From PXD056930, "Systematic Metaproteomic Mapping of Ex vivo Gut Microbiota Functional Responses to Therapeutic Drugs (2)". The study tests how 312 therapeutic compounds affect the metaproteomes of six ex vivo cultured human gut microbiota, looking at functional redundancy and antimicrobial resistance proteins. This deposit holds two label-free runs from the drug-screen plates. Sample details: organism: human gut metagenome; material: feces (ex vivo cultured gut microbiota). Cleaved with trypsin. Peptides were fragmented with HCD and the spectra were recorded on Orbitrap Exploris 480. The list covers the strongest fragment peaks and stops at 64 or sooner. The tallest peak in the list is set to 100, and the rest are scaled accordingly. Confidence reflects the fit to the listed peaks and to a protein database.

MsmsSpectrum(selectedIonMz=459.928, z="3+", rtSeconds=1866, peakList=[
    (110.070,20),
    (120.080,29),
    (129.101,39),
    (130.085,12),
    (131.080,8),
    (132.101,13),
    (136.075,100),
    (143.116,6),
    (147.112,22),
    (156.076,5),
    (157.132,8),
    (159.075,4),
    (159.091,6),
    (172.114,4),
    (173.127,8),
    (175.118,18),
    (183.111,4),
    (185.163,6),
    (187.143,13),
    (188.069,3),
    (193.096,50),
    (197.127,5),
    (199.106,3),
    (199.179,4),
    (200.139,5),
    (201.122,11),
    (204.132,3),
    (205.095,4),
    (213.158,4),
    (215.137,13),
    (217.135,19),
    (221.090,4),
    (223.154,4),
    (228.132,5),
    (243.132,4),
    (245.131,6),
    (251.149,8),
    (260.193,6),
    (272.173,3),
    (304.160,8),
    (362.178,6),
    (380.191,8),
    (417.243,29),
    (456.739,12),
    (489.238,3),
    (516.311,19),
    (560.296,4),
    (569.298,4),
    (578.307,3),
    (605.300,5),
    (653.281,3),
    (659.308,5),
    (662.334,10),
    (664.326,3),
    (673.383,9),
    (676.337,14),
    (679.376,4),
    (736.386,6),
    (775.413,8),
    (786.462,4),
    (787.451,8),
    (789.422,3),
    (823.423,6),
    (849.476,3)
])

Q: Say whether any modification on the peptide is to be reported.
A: Negative.

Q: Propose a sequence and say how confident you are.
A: LKDVVSGYVLER, probability 0.99

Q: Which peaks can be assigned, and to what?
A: 136.08 = immonium Y | 417.24 = y3 | 516.31 = y4 | 175.12 = y1 | 304.16 = y2 | 823.42 = y7 | 736.39 = y6 | 679.38 = y5

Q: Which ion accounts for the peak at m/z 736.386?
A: m/z 736.386 is assigned as y6, that is, the last 6 residues (GYVLER), charge 1+.

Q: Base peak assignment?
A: That peak, m/z 136.075, is immonium Y: the immonium ion of tyrosine.

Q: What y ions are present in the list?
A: y1, y2, y3, y4, y5, y6 and y7.